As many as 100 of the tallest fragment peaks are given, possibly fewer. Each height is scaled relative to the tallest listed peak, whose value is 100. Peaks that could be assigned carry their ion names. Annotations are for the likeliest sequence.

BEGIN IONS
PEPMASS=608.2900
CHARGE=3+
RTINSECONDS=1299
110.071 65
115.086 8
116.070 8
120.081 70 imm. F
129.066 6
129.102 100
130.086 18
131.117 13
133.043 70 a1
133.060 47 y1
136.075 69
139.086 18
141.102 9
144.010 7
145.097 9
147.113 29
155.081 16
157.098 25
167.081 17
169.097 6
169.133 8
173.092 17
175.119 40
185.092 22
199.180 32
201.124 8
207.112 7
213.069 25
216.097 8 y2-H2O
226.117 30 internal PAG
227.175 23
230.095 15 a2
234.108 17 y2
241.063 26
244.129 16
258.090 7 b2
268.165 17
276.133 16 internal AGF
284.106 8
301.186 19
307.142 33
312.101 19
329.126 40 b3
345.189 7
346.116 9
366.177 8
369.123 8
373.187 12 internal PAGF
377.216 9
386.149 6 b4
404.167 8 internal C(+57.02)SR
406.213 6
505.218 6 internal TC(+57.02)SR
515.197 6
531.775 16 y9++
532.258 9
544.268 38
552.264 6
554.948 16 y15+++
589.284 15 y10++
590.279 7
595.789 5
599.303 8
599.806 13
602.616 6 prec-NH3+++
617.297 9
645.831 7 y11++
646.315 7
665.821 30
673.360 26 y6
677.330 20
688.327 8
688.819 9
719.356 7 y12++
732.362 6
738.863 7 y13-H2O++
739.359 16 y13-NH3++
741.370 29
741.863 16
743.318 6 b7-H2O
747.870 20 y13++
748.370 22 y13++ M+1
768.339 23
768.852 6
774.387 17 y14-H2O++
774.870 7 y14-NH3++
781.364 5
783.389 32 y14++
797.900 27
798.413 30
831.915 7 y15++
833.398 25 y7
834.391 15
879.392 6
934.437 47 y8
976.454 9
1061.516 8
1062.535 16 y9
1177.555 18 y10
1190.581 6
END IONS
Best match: C(+57.02)PAGFIDKTC(+57.02)SRPVTN, 99%
Chemical formula: C76H123N23O25S2; Calculated mass: 1821.8502 Da; Intensity explained: 37%; Backbone bonds with an ion: 12 of 15; Protein match: Protein delta homolog 1 (DLK1, P80370); Neutral mass: 1821.848 Da

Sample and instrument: organism=Homo sapiens. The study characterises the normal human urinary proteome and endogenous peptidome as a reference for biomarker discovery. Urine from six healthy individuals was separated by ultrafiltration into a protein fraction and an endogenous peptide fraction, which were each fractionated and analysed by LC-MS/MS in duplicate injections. Recorded for this sample: material: urine; clinical group: healthy; extract: protein fraction (ultrafiltration retentate, digested); fraction: fraction 6; method: LC-MS/MS, Q Exactive. Ions fragmented via HCD.